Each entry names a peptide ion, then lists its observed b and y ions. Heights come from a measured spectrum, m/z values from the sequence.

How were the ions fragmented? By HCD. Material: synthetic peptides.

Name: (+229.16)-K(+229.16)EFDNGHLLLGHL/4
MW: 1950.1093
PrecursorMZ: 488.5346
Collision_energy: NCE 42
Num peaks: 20
132.102 50 y(1)
269.161 380 y(2)
294.218 50 b(1)^2+
326.182 200 y(3)
358.739 150 b(2)^2+
429.568 130 b(7)^3+
432.273 80 b(3)^2+
439.266 110 y(4)
467.263 20 b(8)^3+
489.787 869 b(4)^2+
546.808 490 b(5)^2+
552.350 60 y(5)
575.319 999 b(6)^2+
587.428 20 b(1)
643.848 220 b(7)^2+
665.434 20 y(6)
700.390 30 b(8)^2+
978.566 20 b(4)
1092.609 10 b(5)
1149.630 40 b(6)

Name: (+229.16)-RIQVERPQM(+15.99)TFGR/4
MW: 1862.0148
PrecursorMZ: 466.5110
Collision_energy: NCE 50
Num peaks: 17
175.119 969 y(1)
193.639 230 b(1)^2+
232.140 310 y(2)
250.181 40 b(2)^2+
314.150 40 y(5)^2+
314.211 360 b(3)^2+
337.880 60 b(6)^3+
363.745 130 b(4)^2+
379.209 999 y(3)
386.271 150 b(1)
412.917 30 b(8)^3+
428.266 529 b(5)^2+
480.257 290 y(4)
499.355 280 b(2)
554.843 150 b(7)^2+
627.414 70 b(3)
855.525 210 b(5)

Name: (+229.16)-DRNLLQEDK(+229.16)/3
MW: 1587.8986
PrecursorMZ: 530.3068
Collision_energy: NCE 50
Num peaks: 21
251.153 716 b(2)^2+
308.174 622 b(3)^2+
345.197 528 b(1)
364.716 132 b(4)^2+
376.276 999 y(1)
421.258 94 b(5)^2+
485.288 207 b(6)^2+
491.303 396 y(2)
501.298 170 b(2)
549.809 19 b(7)^2+
607.322 57 b(8)^2+
615.341 151 b(3)
620.345 283 y(3)
622.862 19 y(8)^2+
728.425 113 b(4)
748.404 132 y(4)
841.509 94 b(5)
861.488 38 y(5)
969.568 57 b(6)
1088.615 19 y(7)
1213.637 19 b(8)